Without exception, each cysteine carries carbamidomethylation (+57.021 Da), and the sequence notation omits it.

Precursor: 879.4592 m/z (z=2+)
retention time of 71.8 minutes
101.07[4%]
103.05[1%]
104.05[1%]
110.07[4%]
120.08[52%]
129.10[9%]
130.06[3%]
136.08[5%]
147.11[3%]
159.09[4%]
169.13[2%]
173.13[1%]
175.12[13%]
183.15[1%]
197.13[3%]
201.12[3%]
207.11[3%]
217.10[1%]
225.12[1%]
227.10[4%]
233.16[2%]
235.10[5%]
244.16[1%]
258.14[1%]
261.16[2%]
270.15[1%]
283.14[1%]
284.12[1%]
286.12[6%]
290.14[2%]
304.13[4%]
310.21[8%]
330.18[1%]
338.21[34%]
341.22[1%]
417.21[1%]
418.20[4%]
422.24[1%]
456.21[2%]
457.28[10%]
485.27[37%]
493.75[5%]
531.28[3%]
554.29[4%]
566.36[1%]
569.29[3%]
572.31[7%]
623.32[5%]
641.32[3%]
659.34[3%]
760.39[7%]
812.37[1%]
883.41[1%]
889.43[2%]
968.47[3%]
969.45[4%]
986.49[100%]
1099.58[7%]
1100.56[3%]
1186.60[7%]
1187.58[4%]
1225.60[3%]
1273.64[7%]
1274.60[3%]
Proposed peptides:
* (pyro)-QLIFSSIPETQIQDR, 99%
Precursor error: +2.4 ppm | Protein match: Fibrous sheath-interacting protein 2 (FSIP2, Q5CZC0) | Measured neutral mass: 1756.904 Da | Stretches of unproven order: Q1-L2
Marked peaks: immonium Q (101.07), immonium F (120.08), int. SI-CO (173.13), y1+ (175.12), a2+ (197.13), int. SI (201.12), b2-H2O+ (207.11), int. FS-H2O (217.10), b2+ (225.12), int. PE (227.10), int. IF-CO (233.16), int. FS (235.10), int. IF (261.16), y2+ (290.14), a3+ (310.21), b3+ (338.21), y3+ (418.20), int. PETQ (456.21), a4+ (457.28), b4+ (485.27), y8++ (493.75), y4+ (531.28), b5-H2O+ (554.29), int. PETQI (569.29), b5+ (572.31), b6-H2O+ (641.32), b6+ (659.34), y6+ (760.39), y7+ (889.43), y8-H2O+ (968.47), y8-NH3+ (969.45), y8+ (986.49), b10+ (1099.58), y10+ (1186.60), y11+ (1273.64)

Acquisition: The specimen is from Homo sapiens. The sample: material: ejaculated spermatozoa. Enzyme: trypsin. Fragmentation method: HCD.